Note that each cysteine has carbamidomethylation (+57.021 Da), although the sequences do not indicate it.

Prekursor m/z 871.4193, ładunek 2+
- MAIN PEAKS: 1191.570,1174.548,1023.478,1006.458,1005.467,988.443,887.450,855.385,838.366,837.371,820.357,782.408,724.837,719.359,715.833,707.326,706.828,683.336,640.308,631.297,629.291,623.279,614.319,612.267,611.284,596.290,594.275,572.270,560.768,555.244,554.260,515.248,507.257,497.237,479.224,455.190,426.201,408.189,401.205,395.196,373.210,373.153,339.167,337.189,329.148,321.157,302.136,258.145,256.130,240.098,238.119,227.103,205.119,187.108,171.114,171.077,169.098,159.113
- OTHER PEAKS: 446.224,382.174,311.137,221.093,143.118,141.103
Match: SVDVNGGPEPAPASTSAVS - high
Modified residues: none
Chemical formula: C72H116N20O30
Precursor error: +4.3 ppm
Intensity explained: 68%
From protein: AP-2 complex subunit alpha-2 (AP2A2, O94973)
Species: Homo sapiens
Stretches of unproven order: S1-V2, P8-E9, P10-A11, P12-A13, S14-A17, V18-S19
Assignments:
1023.478,b11
302.136,b3
1006.458,b11-NH3
515.248,b5
719.359,y8
401.205,b4
187.108,b2
1005.467,b11-H2O
855.385,b9
1191.570,b13
205.119,y2
497.237,b5-H2O
887.450,y10
238.119,int PAS-H2O
256.130,int PAS
373.210,a4
838.366,b9-NH3
329.148,int DVN
227.103,int PE
612.267,b7-NH3
837.371,b9-H2O
169.098,b2-H2O
629.291,b7
337.189,int PAPA
572.270,b6
1174.548,b13-NH3
555.244,b6-NH3
159.113,a2
611.284,b7-H2O
258.145,y3-H2O
171.114,int AV
395.196,int PEPA
554.260,b6-H2O
143.118,int AV-CO
446.224,y5-H2O

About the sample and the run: Sample origin: Homo sapiens. Precursor fragmentation: HCD.